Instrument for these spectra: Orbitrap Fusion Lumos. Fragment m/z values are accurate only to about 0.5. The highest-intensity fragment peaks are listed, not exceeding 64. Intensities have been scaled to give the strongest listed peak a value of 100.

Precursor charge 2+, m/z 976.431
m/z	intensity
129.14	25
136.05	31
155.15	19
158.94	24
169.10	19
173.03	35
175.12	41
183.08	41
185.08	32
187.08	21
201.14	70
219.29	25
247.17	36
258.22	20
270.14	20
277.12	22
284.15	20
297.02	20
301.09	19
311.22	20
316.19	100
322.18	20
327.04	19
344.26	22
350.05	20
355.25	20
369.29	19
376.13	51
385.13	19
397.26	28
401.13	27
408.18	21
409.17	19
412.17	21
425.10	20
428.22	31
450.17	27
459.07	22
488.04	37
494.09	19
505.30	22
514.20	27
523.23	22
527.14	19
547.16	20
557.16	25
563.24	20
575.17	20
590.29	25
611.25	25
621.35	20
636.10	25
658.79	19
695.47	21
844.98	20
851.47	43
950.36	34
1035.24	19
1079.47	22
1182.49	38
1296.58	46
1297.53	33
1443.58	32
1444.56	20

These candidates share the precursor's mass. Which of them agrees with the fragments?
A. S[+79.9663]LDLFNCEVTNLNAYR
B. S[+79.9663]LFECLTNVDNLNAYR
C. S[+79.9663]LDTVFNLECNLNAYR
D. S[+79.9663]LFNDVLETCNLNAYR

Pick A, S[+79.9663]LDLFNCEVTNLNAYR. Ion matches (b and y): 10 for A, 7 for B, 4 for C and 5 for D.

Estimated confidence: confident
Interpreted peaks:
* 136.05 = immonium Y
* 175.12 = y1
* 183.08 = b2-H3PO4
* 505.30 = y4-H2O
* 523.23 = y4
* 636.10 = y5
* 851.47 = y7
* 950.36 = y8
* 1079.47 = y9
* 1182.49 = y10
* 1296.58 = y11
* 1297.53 = y11 13C
* 1443.58 = y12
* 1444.56 = y12 13C